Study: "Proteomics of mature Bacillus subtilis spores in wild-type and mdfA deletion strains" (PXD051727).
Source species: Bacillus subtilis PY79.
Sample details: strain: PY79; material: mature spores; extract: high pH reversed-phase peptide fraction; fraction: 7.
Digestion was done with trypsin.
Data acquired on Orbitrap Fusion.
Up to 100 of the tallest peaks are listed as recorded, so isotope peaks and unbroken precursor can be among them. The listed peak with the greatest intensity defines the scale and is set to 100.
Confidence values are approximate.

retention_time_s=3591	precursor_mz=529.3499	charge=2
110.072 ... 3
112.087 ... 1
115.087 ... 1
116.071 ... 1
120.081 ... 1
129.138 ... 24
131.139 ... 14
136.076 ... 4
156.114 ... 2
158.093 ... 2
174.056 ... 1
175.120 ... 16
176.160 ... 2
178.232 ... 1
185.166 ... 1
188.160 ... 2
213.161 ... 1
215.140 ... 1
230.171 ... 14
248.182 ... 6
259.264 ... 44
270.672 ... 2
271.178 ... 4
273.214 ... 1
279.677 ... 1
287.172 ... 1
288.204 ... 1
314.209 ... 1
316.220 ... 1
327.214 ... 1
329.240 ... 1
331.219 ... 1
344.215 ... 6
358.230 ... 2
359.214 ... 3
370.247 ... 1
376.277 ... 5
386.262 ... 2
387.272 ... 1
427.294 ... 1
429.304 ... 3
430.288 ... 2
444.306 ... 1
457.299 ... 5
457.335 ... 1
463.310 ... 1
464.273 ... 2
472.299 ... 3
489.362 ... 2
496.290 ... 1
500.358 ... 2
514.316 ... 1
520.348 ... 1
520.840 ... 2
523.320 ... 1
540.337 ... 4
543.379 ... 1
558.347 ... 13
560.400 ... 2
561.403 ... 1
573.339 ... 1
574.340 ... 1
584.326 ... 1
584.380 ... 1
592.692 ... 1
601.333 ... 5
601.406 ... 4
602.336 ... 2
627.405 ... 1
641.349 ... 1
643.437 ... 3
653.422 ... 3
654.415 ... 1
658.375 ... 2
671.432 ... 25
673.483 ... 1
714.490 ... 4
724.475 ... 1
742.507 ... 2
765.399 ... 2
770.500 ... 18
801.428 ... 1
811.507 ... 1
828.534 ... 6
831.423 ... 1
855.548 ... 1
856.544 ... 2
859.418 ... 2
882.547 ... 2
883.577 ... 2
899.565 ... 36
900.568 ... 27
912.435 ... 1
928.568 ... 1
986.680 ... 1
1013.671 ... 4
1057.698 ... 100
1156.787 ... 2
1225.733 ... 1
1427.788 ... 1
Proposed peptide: (tmt)-NITLVIR
P(correct): 99%
Theoretical neutral mass: 1056.6858 Da; Matched intensity: 57%; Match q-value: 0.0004; Precursor neutral mass: 1056.685 Da
Assignments:
| m/z | ion |
|---|---|
| 1057.698 | precursor |
| 671.432 | b4 |
| 129.138 | tag reporter |
| 770.500 | b5 |
| 175.120 | y1 |
| 131.139 | tag reporter |
| 230.171 | whole tag |
| 558.347 | b3 |
| 344.215 | b1 |
| 457.299 | b2 |
| 271.178 | y2-NH3 |
| 601.406 | y5 |
| 714.490 | y6 |
| 540.337 | b3-H2O |
| 653.422 | b4-H2O |
| 643.437 | a4 |
| 429.304 | a2 |
| 883.577 | b6 |
| 520.840 | precursor-NH3²⁺ |
| 158.093 | y1-NH3 |
| 742.507 | a5 |
| 500.358 | y4 |
| 316.220 | a1 |
| 370.247 | y3-NH3 |
| 288.204 | y2 |
| 520.348 | precursor-H2O²⁺ |
| 387.272 | y3 |
| 427.294 | ITLV internal |
| 584.380 | y5-NH3 |
| 314.209 | TLV internal |
| 112.087 | imm R-NH3 |